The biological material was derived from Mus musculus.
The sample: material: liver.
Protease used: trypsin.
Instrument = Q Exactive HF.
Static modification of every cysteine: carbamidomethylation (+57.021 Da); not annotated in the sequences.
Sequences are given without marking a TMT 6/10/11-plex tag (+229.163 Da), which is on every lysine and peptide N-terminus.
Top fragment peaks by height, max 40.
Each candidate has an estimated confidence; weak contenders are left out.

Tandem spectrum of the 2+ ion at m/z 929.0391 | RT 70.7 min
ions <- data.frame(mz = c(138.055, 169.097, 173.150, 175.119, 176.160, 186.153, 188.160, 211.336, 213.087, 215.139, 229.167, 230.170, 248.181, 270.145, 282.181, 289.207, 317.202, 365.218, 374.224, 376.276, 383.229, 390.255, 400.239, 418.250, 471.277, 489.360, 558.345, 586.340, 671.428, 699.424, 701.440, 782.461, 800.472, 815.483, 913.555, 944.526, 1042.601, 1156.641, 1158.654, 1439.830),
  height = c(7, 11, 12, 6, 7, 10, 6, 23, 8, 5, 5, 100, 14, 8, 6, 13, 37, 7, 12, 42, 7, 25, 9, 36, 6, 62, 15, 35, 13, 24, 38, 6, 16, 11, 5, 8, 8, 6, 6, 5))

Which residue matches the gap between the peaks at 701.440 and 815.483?
The spacing of 114.043 matches asparagine (N), whose residue mass is 114.043.

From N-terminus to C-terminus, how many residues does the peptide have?
A total of 13 residues.

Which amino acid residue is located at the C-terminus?
Lysine, i.e. K.

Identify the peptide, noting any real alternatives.
1. STPAITLENPDIK, secure

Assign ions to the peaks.
169.097 internal PA, 213.087 internal PD, 215.139 internal IT, 230.170 tag ion, 270.145 internal TPA, 282.181 internal PAI, 289.207 a(1), 317.202 b(1), 376.276 y(1), 383.229 internal TPAI, 390.255 a(2), 400.239 b(2)-H2O, 418.250 b(2), 489.360 y(2), 558.345 a(4), 586.340 b(4), 671.428 a(5), 699.424 b(5), 701.440 y(4), 782.461 b(6)-H2O, 800.472 b(6), 815.483 y(5), 913.555 b(7), 944.526 y(6), 1042.601 b(8), 1156.641 b(9), 1158.654 y(8), 1439.830 y(11)

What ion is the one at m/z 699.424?
The annotation at m/z 699.424 is b(5), which stands for the first 5 residues (STPAI), charge 1+.

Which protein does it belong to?
NADH-cytochrome b5 reductase 3 (Cyb5r3, Q9DCN2), residues 30 to 42.